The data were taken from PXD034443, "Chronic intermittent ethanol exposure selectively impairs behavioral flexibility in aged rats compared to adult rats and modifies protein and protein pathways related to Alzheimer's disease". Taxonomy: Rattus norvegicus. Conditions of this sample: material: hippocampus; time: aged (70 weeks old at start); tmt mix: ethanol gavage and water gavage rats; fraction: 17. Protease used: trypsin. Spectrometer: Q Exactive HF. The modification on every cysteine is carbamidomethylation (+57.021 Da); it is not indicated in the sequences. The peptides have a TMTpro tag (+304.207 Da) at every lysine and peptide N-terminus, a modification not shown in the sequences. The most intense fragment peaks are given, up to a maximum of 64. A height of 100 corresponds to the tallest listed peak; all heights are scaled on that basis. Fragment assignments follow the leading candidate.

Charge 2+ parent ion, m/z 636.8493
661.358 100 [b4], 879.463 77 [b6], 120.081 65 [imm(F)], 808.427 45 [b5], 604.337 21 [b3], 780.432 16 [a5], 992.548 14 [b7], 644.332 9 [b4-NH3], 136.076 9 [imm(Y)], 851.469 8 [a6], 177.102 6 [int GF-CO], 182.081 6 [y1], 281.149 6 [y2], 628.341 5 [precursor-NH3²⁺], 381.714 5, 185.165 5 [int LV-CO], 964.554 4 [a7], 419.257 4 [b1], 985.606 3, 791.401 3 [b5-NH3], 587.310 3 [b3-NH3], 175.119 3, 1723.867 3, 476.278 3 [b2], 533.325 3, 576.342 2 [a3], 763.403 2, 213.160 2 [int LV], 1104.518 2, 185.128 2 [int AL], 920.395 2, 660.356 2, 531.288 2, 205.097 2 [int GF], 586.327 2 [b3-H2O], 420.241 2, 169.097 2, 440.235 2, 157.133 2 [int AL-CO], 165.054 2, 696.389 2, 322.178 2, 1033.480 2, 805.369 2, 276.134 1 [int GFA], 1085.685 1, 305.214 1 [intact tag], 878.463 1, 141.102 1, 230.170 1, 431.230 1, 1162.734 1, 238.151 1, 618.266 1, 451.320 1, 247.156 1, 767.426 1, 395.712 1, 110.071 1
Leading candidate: NGQGFALVY, confident
Mods: only the fixed ones; Calculated mass: 1271.6835 Da; Precursor mass error: +0.4 ppm; Explained intensity: 88%; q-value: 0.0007; Precursor neutral mass: 1271.684 Da; Specificity: one end was not made by the enzyme; Order not shown by the fragments: none